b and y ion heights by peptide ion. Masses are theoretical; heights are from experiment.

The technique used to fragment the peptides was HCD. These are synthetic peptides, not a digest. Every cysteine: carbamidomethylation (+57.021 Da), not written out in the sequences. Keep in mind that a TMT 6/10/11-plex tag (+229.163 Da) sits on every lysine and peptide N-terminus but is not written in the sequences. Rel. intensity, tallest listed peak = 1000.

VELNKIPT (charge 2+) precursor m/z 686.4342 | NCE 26
217.118  30 [y2]
329.239  40 [b1]
458.281  40 [b2]
521.837  110 [b5(2+)]
571.365  20 [b3]
578.379  1000 [b6(2+)]
626.905  30 [b7(2+)]
801.503  20 [y5]
914.587  20 [y6]
1043.630  30 [y7]
1155.750  20 [b6]

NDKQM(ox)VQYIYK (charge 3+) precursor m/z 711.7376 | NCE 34
344.213  110 [b1]
376.276  450 [y1]
408.753  90 [b3(2+)]
459.240  500 [b2]
472.276  40 [y5(2+)]
472.782  450 [b4(2+)]
539.339  1000 [y2]
546.300  470 [b5(2+)]
595.834  300 [b6(2+)]
652.423  540 [y3]
659.357  80 [y8(2+)]
659.863  590 [b7(2+)]
741.395  370 [b8(2+)]
797.937  180 [b9(2+)]
815.486  530 [y4]
816.498  240 [b3]
837.986  140 [y9(2+)]
879.468  40 [b10(2+)]
943.545  350 [y5]
944.557  160 [b4]
1042.613  100 [y6]

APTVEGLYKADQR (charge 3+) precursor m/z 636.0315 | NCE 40
175.119  380 [y1]
301.207  340 [b1]
303.178  1000 [y2]
418.204  20 [y3]
499.308  100 [b3]
590.338  70 [y8(2+)]
598.376  70 [b4]
654.859  40 [y9(2+)]
704.393  40 [y10(2+)]
709.426  40 [b9(2+)]
727.419  80 [b5]
784.440  110 [b6]
802.458  250 [b11(2+)]
803.444  200 [y12(2+)]
866.488  60 [b12(2+)]
897.524  50 [b7]
1009.563  30 [y6]
1060.588  30 [b8]
1179.668  60 [y8]
1308.711  40 [y9]
1407.779  20 [y10]

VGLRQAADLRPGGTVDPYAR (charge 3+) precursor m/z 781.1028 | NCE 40
175.119  220 [y1]
246.156  20 [y2]
328.226  10 [b4(2+)]
329.239  50 [b1]
386.260  30 [b2]
499.344  30 [b3]
506.272  1000 [y4]
516.759  10 [y10(2+)]
520.806  100 [b8(2+)]
577.348  10 [b9(2+)]
651.352  160 [y12(2+)]
655.445  30 [b4]
720.367  10 [y6]
811.470  10 [b14(2+)]
861.005  10 [b15(2+)]
878.437  10 [y8]
918.518  210 [b16(2+)]
925.578  20 [b7]
935.458  20 [y9]
1032.511  100 [y10]
1040.605  360 [b8]
1153.689  10 [b9]

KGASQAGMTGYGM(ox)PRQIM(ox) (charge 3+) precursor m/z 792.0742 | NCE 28
465.792  667 [b5(2+)]
501.311  1000 [b6(2+)]
529.822  667 [b7(2+)]
595.342  1000 [b8(2+)]
645.866  1000 [b9(2+)]
660.350  333 [y5]
674.376  667 [b10(2+)]
755.908  333 [b11(2+)]
784.419  333 [b12(2+)]

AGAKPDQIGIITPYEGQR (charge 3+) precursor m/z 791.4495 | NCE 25
175.119  50 [y1]
301.207  40 [b1]
360.199  110 [y3]
393.766  100 [b4(2+)]
499.805  1000 [b6(2+)]
563.835  140 [b7(2+)]
620.377  200 [b8(2+)]
648.887  140 [b9(2+)]
705.429  200 [b10(2+)]
749.358  110 [y6]
761.971  180 [b11(2+)]
812.495  170 [b12(2+)]
850.405  90 [y7]
942.553  10 [b14(2+)]
963.489  80 [y8]
1007.075  60 [b15(2+)]
1008.060  30 [y16(2+)]
1036.571  40 [y17(2+)]
1076.573  20 [y9]
1099.615  30 [b17(2+)]
1133.595  90 [y10]
1246.679  20 [y11]
1374.738  160 [y12]
1586.817  20 [y14]

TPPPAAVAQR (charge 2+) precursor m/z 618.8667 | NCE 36
175.119  130 [y1]
331.218  550 [b1]
356.709  70 [y7(2+)]
374.215  20 [y3]
405.235  280 [y8(2+)]
453.761  230 [y9(2+)]
473.283  20 [y4]
544.320  20 [y5]
615.357  20 [y6]
693.413  30 [b5]
712.410  160 [y7]
764.450  80 [b6]
809.463  170 [y8]
863.519  30 [b7]
906.516  1000 [y9]
934.556  20 [b8]
1062.615  20 [b9]

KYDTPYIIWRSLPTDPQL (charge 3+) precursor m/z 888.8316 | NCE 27
260.160  62 [y2]
357.213  813 [y3]
433.263  938 [b3(2+)]
472.240  62 [y4]
483.787  188 [b4(2+)]
613.845  250 [b6(2+)]
670.341  438 [y6]
726.929  188 [b8(2+)]
865.518  125 [b3]
898.019  125 [b10(2+)]
941.535  125 [b11(2+)]
998.077  750 [b12(2+)]
1097.127  125 [b14(2+)]
1154.641  1000 [b15(2+)]
1212.637  62 [y10]

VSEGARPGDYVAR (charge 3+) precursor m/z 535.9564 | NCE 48
173.116  20 [y3(2+)]
175.119  1000 [y1]
246.156  130 [y2]
329.239  310 [b1]
345.224  80 [y3]
389.198  50 [y7(2+)]
415.240  100 [b6(2+)]
416.271  230 [b2]
492.277  30 [b8(2+)]
508.288  540 [y4]
531.278  60 [y10(2+)]
545.313  230 [b3]
549.791  810 [b9(2+)]
602.335  290 [b4]
623.315  50 [y5]
631.322  50 [b10(2+)]
639.315  20 [y12(2+)]
673.372  90 [b5]
680.336  150 [y6]
716.375  10 [b12(2+)]
777.389  300 [y7]